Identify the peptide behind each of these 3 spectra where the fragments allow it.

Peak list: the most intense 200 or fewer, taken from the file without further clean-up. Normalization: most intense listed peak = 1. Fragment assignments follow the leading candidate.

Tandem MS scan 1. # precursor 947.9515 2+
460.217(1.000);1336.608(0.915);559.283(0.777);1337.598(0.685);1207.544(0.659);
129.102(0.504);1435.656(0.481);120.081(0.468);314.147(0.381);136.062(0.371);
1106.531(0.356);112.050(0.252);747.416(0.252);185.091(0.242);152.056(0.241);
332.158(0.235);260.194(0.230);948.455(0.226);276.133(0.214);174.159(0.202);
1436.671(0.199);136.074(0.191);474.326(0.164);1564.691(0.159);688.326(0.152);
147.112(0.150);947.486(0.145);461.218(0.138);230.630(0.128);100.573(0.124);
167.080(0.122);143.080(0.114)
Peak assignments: 460.217 (b4), 1336.608 (y12), 559.283 (b5), 1207.544 (y11), 129.102 (y1-H2O), 1435.656 (y13), 120.081 (imm(F)), 314.147 (b3-H2O), 1106.531 (y10), 747.416 (y7), 185.091 (b2), 332.158 (b3), 260.194 (y2), 276.133 (int. FQ), 1436.671 (y13 13C), 474.326 (y4), 688.326 (b6), 147.112 (y1), 461.218 (b4 13C), 167.080 (b2-H2O)
Possible peptides: {"PSFQVETDEDSGETILK": "99%"}
Cleavages seen: 10 of 16 | Protein: Elongation factor G 2 (fusA2, Q9KPM5) | Position in protein: 433-449 | Order taken from the database: P1-S2, D8-D10, S11-E13, T14-I15

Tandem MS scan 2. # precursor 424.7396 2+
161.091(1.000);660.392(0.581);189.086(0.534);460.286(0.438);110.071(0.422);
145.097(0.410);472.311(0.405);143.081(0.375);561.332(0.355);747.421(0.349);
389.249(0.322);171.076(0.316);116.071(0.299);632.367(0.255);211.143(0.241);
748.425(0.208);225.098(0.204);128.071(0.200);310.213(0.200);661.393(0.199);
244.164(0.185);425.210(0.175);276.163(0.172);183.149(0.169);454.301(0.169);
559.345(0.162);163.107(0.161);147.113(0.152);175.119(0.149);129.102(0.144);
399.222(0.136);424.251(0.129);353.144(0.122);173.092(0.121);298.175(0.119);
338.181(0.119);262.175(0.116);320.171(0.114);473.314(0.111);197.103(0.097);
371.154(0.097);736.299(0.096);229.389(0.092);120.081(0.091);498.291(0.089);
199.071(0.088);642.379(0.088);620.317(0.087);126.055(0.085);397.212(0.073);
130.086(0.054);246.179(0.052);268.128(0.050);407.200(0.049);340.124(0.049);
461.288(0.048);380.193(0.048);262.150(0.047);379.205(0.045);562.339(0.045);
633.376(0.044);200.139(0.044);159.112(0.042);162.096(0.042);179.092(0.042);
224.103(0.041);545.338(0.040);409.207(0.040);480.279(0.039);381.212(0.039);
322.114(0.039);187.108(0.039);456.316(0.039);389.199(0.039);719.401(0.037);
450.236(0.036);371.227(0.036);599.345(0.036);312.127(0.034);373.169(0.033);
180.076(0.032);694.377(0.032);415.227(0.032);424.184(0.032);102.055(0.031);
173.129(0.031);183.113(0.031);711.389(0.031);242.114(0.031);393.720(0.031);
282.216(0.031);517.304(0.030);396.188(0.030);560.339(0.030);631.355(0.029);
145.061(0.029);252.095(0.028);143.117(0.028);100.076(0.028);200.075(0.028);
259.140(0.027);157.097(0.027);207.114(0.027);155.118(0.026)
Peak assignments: 161.091 (a2), 660.392 (y6), 189.086 (b2), 472.311 (y4), 747.421 (y7), 171.076 (b2-H2O), 748.425 (y7 13C), 661.393 (y6 13C), 454.301 (y4-H2O), 559.345 (y5), 147.113 (y1), 129.102 (y1-H2O), 473.314 (y4 13C), 642.379 (y6-H2O), 130.086 (y1-NH3), 246.179 (y2), 162.096 (a2 13C)
Possible peptides: {"TSTSP[Oxidation]IVK": "65%"}

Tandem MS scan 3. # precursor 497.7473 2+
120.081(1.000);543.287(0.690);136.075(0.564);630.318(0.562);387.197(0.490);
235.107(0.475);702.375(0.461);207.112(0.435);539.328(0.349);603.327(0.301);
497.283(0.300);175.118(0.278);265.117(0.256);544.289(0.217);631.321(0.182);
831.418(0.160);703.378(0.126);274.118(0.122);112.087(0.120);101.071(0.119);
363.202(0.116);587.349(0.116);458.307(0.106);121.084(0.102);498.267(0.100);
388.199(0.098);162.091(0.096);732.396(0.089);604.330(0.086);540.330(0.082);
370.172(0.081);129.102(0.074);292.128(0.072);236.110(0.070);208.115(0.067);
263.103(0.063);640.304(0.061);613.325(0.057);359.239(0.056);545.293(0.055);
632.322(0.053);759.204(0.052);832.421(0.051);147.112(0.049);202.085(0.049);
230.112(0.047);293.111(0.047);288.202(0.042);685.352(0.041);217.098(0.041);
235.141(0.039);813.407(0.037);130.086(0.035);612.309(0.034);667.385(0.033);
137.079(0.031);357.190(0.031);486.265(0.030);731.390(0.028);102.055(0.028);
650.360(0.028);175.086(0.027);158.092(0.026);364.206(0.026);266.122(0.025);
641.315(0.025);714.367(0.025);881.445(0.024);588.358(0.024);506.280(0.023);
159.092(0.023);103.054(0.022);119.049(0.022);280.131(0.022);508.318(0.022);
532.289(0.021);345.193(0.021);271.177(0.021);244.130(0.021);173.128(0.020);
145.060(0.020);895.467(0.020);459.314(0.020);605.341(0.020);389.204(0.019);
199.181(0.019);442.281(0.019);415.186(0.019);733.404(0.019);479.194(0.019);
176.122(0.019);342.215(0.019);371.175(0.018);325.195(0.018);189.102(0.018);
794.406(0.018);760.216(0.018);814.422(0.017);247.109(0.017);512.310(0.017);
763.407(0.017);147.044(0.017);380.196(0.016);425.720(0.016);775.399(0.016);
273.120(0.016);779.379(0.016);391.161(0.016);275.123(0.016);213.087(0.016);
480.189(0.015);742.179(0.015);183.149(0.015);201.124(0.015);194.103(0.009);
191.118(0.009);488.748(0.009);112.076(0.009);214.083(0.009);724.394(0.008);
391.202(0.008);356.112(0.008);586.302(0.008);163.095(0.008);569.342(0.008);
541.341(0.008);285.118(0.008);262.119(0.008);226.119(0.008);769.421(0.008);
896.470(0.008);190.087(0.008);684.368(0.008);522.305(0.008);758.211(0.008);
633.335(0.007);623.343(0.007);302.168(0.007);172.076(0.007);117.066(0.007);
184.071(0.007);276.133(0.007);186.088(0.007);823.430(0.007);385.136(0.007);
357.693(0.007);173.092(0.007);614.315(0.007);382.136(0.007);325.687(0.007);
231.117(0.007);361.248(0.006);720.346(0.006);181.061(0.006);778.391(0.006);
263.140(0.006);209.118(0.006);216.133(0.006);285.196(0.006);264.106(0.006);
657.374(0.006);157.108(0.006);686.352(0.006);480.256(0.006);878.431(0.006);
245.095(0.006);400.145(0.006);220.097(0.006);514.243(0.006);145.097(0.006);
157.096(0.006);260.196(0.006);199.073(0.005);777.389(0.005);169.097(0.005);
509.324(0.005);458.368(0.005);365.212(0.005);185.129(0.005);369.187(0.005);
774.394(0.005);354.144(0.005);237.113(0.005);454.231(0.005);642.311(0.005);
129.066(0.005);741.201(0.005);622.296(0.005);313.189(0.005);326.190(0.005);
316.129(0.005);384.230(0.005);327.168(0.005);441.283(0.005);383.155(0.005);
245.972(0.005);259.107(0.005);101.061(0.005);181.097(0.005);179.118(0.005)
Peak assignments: 120.081 (imm(F)), 235.107 (a2), 539.328 (y5-CH4SO), 603.327 (y5), 175.118 (y1), 112.087 (imm(R-NH3)), 101.071 (imm(Q)), 121.084 (imm(F) 13C), 732.396 (y6 13C), 604.330 (y5 13C), 540.330 (y5-CH4SO 13C), 236.110 (a2 13C), 263.103 (b2), 288.202 (y2), 667.385 (y6-CH4SO), 731.390 (y6), 158.092 (y1-NH3), 714.367 (y6-NH3), 506.280 (y4), 271.177 (y2-NH3), 733.404 (y6 13C2), 176.122 (y1 13C), 391.161 (b3), 586.302 (y5-NH3), 302.168 (y5^2+), 264.106 (b2 13C), 157.108 (y1-H2O), 245.095 (b2-H2O), 237.113 (a2 13C2)
Possible peptides: {"DFQPAM[Oxidation]LR isolated at M+1": "55%"}

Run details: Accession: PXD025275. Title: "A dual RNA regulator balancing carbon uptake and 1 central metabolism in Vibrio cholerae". In terms of species, the sample is from Vibrio cholerae O1 biovar El Tor str. N16961. Recorded for this sample: material: cell lysate immunoprecipitate; genotype: wild type with SPA-tagged vcdP over-expression plasmid; treatment: anti-FLAG pull-down; medium: LB; time: mid-log phase. Enzymatic digestion was performed using trypsin. These are HCD spectra acquired on Q Exactive Plus.